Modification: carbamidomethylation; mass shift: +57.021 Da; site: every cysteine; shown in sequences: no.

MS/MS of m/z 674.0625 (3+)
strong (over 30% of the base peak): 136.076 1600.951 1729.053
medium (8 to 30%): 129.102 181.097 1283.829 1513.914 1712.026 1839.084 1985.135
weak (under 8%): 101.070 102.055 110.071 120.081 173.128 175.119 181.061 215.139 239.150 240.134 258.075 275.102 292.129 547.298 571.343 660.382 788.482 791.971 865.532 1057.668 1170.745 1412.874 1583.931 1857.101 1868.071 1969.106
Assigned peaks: 175.119 is y1+ | 547.298 is y4+ | 660.382 is y5+ | 788.482 is y6+ | 1057.668 is y8+ | 1170.745 is y9+ | 1283.829 is y10+ | 1412.874 is y11+ | 1513.914 is y12+ | 1600.951 is y13+ | 1729.053 is y14+ | 1857.101 is y15+ | 292.129 is b2+ | 1583.931 is y13-NH3+ | 791.971 is y13-H2O++ | 1712.026 is y14-NH3+ | 1839.084 is y15-H2O+ | 275.102 is b2-NH3+ | 101.070 is Q immonium | 102.055 is E immonium | 120.081 is F immonium | 136.076 is Y immonium
Likeliest peptide: YQKSTELLIRKLPFQR (confidence 99%)
Theoretical neutral mass: 2019.1629 Da | Cleavages seen: 12 of 15 | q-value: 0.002 | Measured neutral mass: 2019.166 Da | Order not fixed by the main ion series: I9-R10, P13-Q15

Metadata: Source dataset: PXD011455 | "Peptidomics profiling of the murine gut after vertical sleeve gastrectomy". Origin (species): Mus musculus. No protease step here; the peptides were measured undigested. Mass spectrometer used: Q Exactive.